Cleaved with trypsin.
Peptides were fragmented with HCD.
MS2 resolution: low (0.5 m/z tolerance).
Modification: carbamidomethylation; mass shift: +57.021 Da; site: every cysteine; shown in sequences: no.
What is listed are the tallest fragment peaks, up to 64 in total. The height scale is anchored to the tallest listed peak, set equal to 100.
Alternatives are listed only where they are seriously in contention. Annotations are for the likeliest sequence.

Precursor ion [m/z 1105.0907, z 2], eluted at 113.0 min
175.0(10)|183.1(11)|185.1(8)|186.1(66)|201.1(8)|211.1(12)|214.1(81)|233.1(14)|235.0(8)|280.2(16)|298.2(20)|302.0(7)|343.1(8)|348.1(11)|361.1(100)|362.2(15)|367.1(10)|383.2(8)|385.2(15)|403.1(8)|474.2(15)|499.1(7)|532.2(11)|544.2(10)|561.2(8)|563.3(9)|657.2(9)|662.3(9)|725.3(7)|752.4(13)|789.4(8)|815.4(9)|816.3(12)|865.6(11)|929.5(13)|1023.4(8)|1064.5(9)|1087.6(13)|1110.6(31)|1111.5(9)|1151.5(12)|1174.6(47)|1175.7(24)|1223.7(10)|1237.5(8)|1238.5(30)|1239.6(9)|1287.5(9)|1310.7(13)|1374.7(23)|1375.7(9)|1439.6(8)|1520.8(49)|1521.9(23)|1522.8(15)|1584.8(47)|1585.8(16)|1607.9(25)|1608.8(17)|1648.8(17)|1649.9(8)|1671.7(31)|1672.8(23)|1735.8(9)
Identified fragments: {"361.1": "b3", "214.1": "b2", "186.1": "a2", "1238.5": "y12", "1648.8": "y16", "362.2": "b3 M+1", "474.2": "b4", "1151.5": "y11", "544.2": "b5-NH3", "175.0": "y1", "662.3": "y6", "1064.5": "y10", "1239.6": "y12 M+1", "1735.8": "y17", "563.3": "y5", "343.1": "b3-H2O", "1649.9": "y16 M+1", "561.2": "b5"}
Suggested sequence: NVFISPLSISSALAM[Oxidation]VLM[Oxidation]GAR (prob. 0.50); else NVFISPLSLSSALAM[Oxidation]VLM[Oxidation]GAR (prob. 0.50)
Neutral mass: 2208.167 Da